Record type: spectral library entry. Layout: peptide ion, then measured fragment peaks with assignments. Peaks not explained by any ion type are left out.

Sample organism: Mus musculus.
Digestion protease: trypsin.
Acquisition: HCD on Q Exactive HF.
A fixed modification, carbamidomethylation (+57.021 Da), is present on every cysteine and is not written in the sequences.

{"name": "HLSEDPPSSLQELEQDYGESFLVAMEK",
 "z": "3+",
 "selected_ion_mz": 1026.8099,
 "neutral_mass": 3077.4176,
 "mz": [130.086, 136.076, 147.112, 217.081, 223.154, 240.097, 243.132, 251.149, 258.107, 258.144, 276.154, 407.195, 467.219, 478.231, 577.296, 582.250, 660.807, 661.304, 679.301, 690.383, 863.389, 924.487, 932.406, 950.417, 1063.498, 1110.539, 1273.605, 1320.603, 1388.624, 1433.676],
 "y": [18, 31, 33, 18, 18, 20, 21, 47, 38, 27, 22, 34, 17, 100, 38, 96, 16, 18, 18, 20, 17, 27, 22, 24, 32, 46, 19, 23, 24, 18],
 "assignment": ["y1-NH3", "imm. Y", "y1", "SE internal", "a2", "QE-H2O internal", "EL internal", "b2", "QE internal", "y2-H2O", "y2", "y3", "b4", "y4", "y5", "b5", "b12^2", "b12^2 iso1", "b6", "y6", "b8", "y8", "b9-H2O", "b9", "b10", "y10", "y11", "b12", "y12", "b13"]}
Confidence: confident, 99%

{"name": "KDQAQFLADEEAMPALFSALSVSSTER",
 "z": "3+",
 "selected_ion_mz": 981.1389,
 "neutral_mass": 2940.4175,
 "mz": [120.081, 141.102, 169.097, 175.118, 233.162, 261.158, 282.181, 300.134, 445.156, 492.239, 571.287, 579.271, 678.335, 718.351, 732.887, 765.369, 831.434, 878.454, 902.458, 949.482, 1017.491, 1036.519, 1183.584, 1296.668, 1346.610, 1464.758, 1477.661],
 "y": [41, 32, 76, 48, 10, 29, 45, 9, 11, 48, 12, 55, 36, 13, 12, 90, 12, 64, 11, 43, 13, 69, 74, 14, 30, 100, 54],
 "assignment": ["imm. F", "PA-CO internal", "PA internal", "y1", "FL-CO internal", "FL internal", "PAL internal", "AMP internal", "ADEE internal", "y4", "b5", "y5", "y6", "b6", "y14^2", "y7", "b7", "y8", "b8", "y9", "b9", "y10", "y11", "y12", "b12", "y14", "b13"]}
Confidence: confident, 99%

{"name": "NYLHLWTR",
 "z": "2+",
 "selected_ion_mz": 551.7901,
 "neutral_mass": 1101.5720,
 "mz": [136.075, 158.092, 175.118, 223.154, 250.117, 251.149, 259.140, 261.086, 276.165, 278.112, 356.696, 364.231, 391.195, 413.239, 462.243, 528.256, 575.327, 695.361, 712.384, 825.468],
 "y": [53, 6, 27, 15, 100, 32, 8, 5, 9, 31, 32, 7, 12, 6, 40, 5, 66, 5, 82, 43],
 "assignment": ["imm. Y", "y1-NH3", "y1", "LH-CO internal", "a2", "LH internal", "y2-NH3", "b2-NH3", "y2", "b2", "y5^2", "LHL internal", "b3", "y6^2", "y3", "b4", "y4", "y5-NH3", "y5", "y6"]}
Confidence: confident, 99%

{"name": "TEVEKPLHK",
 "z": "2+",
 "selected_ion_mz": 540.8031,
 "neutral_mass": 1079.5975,
 "mz": [129.102, 130.086, 147.113, 201.123, 203.102, 213.087, 229.118, 231.097, 240.133, 258.145, 266.160, 284.171, 330.164, 348.202, 425.759, 468.279, 476.298, 481.277, 494.307, 622.400, 733.431, 751.443, 832.504, 850.511, 934.491],
 "y": [39, 13, 19, 11, 88, 5, 9, 100, 16, 4, 18, 25, 9, 12, 10, 4, 16, 5, 49, 21, 9, 24, 5, 33, 5],
 "assignment": ["y1-H2O", "y1-NH3", "y1", "EV-CO internal", "a2", "b2-H2O", "EV internal", "b2", "EK-H2O internal", "EK internal", "y2-H2O", "y2", "b3", "PLH internal", "y7^2", "EKPL internal", "y4-H2O", "y8-H2O^2", "y4", "y5", "y6-H2O", "y6", "y7-H2O", "y7", "b8"]}
Confidence: confident, 99%